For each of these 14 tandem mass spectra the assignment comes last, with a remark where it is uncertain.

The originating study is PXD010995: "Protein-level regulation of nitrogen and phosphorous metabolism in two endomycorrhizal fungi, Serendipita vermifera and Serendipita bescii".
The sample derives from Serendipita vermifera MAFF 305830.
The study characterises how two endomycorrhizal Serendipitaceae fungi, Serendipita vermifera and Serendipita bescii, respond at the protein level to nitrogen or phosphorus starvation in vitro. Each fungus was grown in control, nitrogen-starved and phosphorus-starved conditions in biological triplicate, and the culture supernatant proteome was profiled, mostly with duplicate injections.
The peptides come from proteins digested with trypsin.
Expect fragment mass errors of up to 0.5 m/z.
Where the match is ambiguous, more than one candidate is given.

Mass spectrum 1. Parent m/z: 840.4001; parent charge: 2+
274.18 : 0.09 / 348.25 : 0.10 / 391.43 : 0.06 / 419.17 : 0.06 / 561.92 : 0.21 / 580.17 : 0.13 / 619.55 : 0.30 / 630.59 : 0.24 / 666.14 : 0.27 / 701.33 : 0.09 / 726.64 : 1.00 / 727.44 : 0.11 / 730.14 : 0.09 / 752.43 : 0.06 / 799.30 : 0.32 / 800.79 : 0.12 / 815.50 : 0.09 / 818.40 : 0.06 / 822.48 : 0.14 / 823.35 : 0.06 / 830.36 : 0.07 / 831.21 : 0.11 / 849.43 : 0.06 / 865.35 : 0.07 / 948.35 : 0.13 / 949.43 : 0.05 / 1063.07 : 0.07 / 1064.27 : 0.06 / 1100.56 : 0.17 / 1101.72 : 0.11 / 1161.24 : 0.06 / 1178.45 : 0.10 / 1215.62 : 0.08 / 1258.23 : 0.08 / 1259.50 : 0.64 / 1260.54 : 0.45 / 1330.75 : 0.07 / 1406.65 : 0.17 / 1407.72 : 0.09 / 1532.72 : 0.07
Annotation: 274.18 is y(2) | 815.50 is y(8) | 1100.56 is y(11) | 1215.62 is y(12) | 1330.75 is y(13) | 666.14 is y(13) 2+ | 580.17 is b(5) | 865.35 is b(8) | 1406.65 is b(14) | 1259.50 is b(13)-H2O | 1178.45 is a(12) | 831.21 is prec-H2O 2+ | 1101.72 is y(11) isotope | 1260.54 is b(13)-H2O isotope | 1407.72 is b(14) isotope
Call: LDVDDVGEAAQAAEVR + a sodium ion in place of a proton (+21.982 Da) (site open)
Estimated confidence: 40%
Close rivals: another sequence or form - 60%

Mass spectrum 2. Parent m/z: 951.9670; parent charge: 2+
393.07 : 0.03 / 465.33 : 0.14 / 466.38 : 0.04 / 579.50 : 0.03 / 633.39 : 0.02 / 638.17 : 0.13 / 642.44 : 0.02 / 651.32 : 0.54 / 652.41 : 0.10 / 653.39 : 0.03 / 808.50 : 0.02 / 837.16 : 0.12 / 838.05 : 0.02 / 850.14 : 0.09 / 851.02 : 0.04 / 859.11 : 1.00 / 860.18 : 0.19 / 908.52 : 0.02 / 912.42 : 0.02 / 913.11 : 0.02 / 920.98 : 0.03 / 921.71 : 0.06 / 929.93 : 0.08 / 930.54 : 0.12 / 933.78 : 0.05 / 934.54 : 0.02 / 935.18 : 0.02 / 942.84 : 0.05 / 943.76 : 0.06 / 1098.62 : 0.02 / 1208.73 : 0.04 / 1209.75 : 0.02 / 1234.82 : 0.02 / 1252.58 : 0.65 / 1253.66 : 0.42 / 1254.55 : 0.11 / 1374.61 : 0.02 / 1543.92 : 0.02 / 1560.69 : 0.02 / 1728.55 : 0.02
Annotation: -
Call: unknown

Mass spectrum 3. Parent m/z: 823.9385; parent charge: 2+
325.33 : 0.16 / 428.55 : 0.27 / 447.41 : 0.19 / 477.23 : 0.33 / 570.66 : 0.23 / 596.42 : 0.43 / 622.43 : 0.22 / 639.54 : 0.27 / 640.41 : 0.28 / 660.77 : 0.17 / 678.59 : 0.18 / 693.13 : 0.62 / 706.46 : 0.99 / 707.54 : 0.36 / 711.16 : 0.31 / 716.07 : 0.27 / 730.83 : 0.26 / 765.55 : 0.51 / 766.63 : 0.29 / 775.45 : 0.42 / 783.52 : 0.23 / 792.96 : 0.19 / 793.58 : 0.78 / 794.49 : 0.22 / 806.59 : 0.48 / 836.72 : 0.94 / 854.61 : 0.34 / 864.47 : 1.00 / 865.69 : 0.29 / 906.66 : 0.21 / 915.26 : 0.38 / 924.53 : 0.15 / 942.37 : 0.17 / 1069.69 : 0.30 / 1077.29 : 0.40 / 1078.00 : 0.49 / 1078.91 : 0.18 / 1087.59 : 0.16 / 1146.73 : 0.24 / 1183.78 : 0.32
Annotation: 706.46 is y(6) | 793.58 is y(7) | 864.47 is y(8) | 711.16 is y(13) 2+ | 570.66 is b(5) | 783.52 is b(7) | 854.61 is b(8) | 765.55 is b(7)-H2O | 924.53 is b(9)-NH3 | 1183.78 is b(11)-H2O | 707.54 is y(6) isotope | 794.49 is y(7) isotope
Call: ILQ(deam)TINVASPYPDSK
Estimated confidence: 85%
Close rivals: another sequence or form - 15%
Calculated mass: 1645.8563 Da
Bond coverage: 5 of 14

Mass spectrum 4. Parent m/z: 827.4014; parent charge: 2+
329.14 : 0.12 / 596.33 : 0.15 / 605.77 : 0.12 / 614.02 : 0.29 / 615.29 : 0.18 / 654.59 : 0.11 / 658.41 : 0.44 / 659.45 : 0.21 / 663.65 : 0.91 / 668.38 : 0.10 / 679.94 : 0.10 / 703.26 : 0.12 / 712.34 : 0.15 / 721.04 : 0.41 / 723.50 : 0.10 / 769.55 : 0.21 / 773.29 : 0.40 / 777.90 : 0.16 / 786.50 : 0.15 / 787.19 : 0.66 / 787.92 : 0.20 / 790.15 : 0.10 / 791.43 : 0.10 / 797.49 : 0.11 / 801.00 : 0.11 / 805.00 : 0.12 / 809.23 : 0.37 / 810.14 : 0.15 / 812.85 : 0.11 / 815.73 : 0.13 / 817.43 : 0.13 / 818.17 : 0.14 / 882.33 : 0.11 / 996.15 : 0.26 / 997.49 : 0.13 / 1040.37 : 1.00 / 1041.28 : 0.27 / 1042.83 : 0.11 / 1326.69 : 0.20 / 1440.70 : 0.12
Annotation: 658.41 is y(6) | 773.29 is y(7) | 1040.37 is y(10) | 663.65 is y(13) 2+ | 1440.70 is y(14) | 721.04 is y(14) 2+ | 329.14 is b(3) | 614.02 is b(6) | 996.15 is b(10) | 596.33 is b(6)-H2O | 818.17 is prec-H2O 2+ | 659.45 is y(6) isotope | 1041.28 is y(10) isotope
Call: NVDPSTPGLN(deam)GPGNWK
Estimated confidence: 85%
Close rivals: another sequence or form - 15%
Calculated mass: 1652.7794 Da
Bond coverage: 5 of 15

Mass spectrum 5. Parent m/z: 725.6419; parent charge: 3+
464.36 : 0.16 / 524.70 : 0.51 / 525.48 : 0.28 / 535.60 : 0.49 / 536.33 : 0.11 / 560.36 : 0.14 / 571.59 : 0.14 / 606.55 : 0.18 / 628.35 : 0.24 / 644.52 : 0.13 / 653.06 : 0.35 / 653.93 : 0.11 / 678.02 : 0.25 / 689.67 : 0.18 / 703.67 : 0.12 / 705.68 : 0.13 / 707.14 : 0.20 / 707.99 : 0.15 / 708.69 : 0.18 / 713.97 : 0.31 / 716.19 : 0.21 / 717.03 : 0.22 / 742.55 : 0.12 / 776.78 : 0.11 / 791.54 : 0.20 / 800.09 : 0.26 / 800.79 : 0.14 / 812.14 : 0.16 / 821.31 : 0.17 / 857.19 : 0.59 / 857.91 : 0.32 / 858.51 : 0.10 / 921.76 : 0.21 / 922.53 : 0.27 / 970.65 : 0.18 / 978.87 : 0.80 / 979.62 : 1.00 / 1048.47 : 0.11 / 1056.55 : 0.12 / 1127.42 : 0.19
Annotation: -
Call: unidentified

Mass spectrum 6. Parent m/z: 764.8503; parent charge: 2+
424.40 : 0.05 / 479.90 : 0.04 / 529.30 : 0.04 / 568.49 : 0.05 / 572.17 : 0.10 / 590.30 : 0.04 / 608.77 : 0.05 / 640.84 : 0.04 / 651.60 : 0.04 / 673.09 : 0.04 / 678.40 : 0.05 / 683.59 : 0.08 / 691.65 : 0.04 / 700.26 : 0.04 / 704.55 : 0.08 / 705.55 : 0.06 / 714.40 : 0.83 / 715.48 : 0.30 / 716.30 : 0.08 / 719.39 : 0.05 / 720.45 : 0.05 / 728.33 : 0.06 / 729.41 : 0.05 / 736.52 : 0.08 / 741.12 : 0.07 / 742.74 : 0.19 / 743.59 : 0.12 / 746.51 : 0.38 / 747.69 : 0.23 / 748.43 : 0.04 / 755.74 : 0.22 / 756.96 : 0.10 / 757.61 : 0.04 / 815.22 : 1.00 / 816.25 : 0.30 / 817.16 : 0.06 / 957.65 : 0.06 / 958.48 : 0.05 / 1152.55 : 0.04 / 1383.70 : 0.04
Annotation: 714.40 is y(7) | 957.65 is y(9) | 640.84 is y(12) 2+ | 572.17 is b(5) | 700.26 is b(6) | 815.22 is b(7) | 755.74 is prec-H2O 2+ | 715.48 is y(7) isotope | 816.25 is b(7) isotope
Call: TFEGDQDPGVQSVK with a sodium ion in place of a proton (+21.982 Da); the site is not settled
Estimated confidence: 40%
Close rivals: another sequence or form - 60%

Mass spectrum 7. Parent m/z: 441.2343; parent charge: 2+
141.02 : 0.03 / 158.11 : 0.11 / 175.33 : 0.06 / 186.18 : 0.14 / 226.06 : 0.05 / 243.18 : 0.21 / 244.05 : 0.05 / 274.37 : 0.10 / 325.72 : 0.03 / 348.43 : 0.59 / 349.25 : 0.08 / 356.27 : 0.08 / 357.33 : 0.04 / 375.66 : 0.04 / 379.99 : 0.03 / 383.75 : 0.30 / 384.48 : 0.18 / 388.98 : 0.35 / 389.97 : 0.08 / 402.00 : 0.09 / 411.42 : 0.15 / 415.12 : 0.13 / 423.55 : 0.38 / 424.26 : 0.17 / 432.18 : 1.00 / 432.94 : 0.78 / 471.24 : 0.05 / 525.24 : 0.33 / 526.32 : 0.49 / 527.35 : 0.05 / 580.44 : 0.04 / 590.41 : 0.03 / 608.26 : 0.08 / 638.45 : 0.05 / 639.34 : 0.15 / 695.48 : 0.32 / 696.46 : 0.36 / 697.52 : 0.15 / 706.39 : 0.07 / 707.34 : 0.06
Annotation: 175.33 is y(1) | 274.37 is y(2) | 411.42 is y(3) | 526.32 is y(4) | 639.34 is y(5) | 696.46 is y(6) | 384.48 is y(7) 2+ | 186.18 is b(2) | 243.18 is b(3) | 356.27 is b(4) | 471.24 is b(5) | 608.26 is b(6) | 226.06 is b(3)-NH3 | 590.41 is b(6)-H2O | 580.44 is a(6) | 158.11 is a(2) or y(1)-NH3 | 432.18 is prec-H2O 2+ | 527.35 is y(4) isotope | 697.52 is y(6) isotope
Call: NAGLN(deam)HVR
Estimated confidence: 90%
Close rivals: N(deam)AGLNHVR - 5%
Calculated mass: 880.4515 Da
Bond coverage: 7 of 7

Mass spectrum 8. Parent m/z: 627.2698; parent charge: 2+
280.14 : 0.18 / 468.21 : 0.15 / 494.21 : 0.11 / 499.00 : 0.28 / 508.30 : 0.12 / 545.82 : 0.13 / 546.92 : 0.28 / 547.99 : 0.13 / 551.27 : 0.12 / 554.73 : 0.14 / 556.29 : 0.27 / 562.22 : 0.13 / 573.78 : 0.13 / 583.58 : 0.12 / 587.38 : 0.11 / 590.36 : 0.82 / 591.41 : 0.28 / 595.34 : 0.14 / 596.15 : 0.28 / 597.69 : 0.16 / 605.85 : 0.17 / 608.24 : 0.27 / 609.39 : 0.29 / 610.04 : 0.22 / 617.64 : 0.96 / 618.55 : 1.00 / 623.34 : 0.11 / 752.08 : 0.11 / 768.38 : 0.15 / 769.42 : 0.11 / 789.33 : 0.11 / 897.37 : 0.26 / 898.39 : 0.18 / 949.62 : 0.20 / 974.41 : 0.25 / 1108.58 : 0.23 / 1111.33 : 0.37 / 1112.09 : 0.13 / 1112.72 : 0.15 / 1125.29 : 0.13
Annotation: 468.21 is y(4) | 768.38 is y(6) | 897.37 is y(7) | 499.00 is y(8) 2+ | 1111.33 is y(9) | 556.29 is y(9) 2+ | 623.34 is b(6) | 618.55 is prec-H2O 2+ | 898.39 is y(7) isotope
Call: AADVEDYYGTK + a sodium ion in place of a proton (+21.982 Da) (site open)
Estimated confidence: 90%

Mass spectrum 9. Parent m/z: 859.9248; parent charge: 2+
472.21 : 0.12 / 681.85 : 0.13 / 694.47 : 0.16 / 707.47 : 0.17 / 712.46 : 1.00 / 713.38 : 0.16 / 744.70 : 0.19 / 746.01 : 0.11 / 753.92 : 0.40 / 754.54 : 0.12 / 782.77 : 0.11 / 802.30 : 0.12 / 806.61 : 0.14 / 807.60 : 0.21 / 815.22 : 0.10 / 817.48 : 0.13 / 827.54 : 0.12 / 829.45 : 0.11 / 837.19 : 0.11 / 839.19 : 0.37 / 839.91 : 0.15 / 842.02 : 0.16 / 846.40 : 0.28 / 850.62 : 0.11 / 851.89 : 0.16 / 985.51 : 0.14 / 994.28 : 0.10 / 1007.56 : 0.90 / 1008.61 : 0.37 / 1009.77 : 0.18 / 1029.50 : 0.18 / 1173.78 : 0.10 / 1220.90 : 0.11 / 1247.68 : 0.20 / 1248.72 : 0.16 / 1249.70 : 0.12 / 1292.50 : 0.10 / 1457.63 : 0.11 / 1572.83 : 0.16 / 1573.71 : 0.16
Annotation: 472.21 is y(4) | 1007.56 is y(8) | 753.92 is y(12) 2+ | 712.46 is b(6) | 1247.68 is b(10) | 1457.63 is b(12) | 1572.83 is b(13) | 694.47 is b(6)-H2O | 713.38 is b(6) isotope | 1008.61 is y(8) isotope | 1248.72 is b(10) isotope | 1573.71 is b(13) isotope
Call: LVFTNDPQYFPLDK with a sodium ion in place of a proton (+21.982 Da); the site is not settled
Estimated confidence: 40%
Close rivals: another sequence or form - 60%

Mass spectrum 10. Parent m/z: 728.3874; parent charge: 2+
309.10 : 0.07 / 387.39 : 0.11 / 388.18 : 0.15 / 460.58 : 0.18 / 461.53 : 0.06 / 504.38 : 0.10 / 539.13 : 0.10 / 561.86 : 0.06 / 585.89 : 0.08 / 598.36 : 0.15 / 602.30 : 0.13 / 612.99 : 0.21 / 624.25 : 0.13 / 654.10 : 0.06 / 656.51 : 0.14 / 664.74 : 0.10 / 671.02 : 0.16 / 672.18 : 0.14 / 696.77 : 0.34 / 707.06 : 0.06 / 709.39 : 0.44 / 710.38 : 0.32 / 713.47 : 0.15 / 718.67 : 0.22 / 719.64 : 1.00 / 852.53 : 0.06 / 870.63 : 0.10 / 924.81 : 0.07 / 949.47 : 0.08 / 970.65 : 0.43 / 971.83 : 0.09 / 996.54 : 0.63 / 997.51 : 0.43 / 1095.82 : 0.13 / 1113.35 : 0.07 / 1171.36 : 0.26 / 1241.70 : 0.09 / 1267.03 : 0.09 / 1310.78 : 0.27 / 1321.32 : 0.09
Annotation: 460.58 is y(4) | 970.65 is y(9) | 585.89 is y(11) 2+ | 1241.70 is y(12) | 387.39 is b(4) | 996.54 is b(10) | 1095.82 is b(11) | 852.53 is y(8)-NH3 | 719.64 is prec-H2O 2+ | 461.53 is y(4) isotope | 971.83 is y(9) isotope | 997.51 is b(10) isotope
Call: ITATVTNTGDVTLK plus a sodium ion in place of a proton (+21.982 Da), site not determined
Estimated confidence: 90%

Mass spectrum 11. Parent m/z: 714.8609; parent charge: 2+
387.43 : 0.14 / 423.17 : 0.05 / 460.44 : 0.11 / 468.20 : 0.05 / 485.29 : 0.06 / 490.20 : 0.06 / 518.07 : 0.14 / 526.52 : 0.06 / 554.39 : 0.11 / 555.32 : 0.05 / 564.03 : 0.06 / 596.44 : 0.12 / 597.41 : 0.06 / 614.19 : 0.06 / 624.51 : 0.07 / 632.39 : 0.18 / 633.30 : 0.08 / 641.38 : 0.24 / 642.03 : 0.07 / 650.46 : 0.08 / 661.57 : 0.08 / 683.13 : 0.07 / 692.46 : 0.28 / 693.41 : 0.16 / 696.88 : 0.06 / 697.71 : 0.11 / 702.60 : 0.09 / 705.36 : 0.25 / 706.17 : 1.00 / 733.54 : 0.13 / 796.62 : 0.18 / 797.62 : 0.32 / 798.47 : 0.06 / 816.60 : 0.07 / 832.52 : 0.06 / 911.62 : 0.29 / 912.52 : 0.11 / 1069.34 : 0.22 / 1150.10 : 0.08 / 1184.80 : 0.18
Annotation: 387.43 is y(3) | 797.62 is y(7) | 911.62 is y(8) | 1184.80 is y(11) | 641.38 is y(12) 2+ | 632.39 is b(6) | 816.60 is b(8) | 596.44 is y(5)-NH3 | 526.52 is y(10)-H2O 2+ | 614.19 is b(6)-H2O | 490.20 is a(5) | 706.17 is prec-H2O 2+ | 597.41 is y(5)-NH3 isotope | 633.30 is b(6) isotope | 912.52 is y(8) isotope
Call: FPDSANSPPQ(deam)VLR
Estimated confidence: 90%
Calculated mass: 1427.7045 Da
Bond coverage: 6 of 12

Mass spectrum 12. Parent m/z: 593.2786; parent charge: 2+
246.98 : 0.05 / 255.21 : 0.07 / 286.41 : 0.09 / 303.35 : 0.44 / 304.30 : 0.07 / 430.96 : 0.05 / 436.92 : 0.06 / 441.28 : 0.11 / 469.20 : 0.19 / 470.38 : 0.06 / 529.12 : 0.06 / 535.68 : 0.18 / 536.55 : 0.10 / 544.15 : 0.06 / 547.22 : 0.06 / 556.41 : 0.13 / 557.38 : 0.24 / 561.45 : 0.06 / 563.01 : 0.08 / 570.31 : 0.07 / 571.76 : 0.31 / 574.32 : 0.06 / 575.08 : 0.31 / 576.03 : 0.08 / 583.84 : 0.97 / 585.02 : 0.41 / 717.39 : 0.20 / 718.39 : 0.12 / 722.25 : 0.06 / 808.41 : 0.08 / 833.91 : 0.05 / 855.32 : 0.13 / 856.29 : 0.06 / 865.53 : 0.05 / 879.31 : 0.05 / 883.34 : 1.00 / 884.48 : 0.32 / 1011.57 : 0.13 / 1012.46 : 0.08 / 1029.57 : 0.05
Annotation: 303.35 is y(2) | 717.39 is y(6) | 246.98 is b(2) | 469.20 is b(4) | 883.34 is b(8) | 1011.57 is b(9) | 865.53 is b(8)-H2O | 441.28 is a(4) | 855.32 is a(8) | 583.84 is prec-H2O 2+ | 718.39 is y(6) isotope | 884.48 is b(8) isotope | 1012.46 is b(9) isotope
Call: VFAEPTSEQR plus a sodium ion in place of a proton (+21.982 Da), site not determined
Estimated confidence: 90%

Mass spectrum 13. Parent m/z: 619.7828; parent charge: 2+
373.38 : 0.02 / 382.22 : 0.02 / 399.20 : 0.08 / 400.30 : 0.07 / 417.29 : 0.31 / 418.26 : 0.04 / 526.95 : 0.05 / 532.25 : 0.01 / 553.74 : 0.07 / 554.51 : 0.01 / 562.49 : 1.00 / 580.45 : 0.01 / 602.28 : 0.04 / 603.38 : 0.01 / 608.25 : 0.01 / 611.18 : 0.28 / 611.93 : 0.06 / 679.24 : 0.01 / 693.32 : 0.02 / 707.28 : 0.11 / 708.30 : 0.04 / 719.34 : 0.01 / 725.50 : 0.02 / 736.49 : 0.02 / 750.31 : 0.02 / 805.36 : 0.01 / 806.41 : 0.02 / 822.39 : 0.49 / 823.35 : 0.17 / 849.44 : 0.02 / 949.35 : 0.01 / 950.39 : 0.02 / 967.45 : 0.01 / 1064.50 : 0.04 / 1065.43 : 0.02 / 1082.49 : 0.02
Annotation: -
Call: no confident match

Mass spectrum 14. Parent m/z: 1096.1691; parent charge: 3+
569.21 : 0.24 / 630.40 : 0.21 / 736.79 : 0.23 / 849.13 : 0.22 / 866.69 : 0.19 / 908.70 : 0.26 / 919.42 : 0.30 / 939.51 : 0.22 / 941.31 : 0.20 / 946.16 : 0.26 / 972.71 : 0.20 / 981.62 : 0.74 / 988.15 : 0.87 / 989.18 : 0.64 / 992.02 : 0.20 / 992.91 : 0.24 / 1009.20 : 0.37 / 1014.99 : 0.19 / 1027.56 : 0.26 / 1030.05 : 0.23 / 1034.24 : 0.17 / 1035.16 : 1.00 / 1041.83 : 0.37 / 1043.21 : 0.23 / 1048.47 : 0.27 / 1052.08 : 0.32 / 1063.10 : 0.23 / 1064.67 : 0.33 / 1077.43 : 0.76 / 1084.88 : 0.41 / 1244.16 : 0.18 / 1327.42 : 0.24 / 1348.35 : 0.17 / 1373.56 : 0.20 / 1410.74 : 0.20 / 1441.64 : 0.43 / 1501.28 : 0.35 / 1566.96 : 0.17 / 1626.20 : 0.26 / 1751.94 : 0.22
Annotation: 630.40 is y(5) | 992.91 is y(18) 2+ | 1027.56 is y(10)-H2O | 1441.64 is b(25)-H2O 2+
Call: IC(cam)QHPYLFQDVETSMNN(deam)YGLGGMDQLVR
Estimated confidence: 15%
Close rivals: IC(cam)QHPYLFQDVETSMN(deam)NYGLGGMDQLVR - 10%; another sequence or form - 75%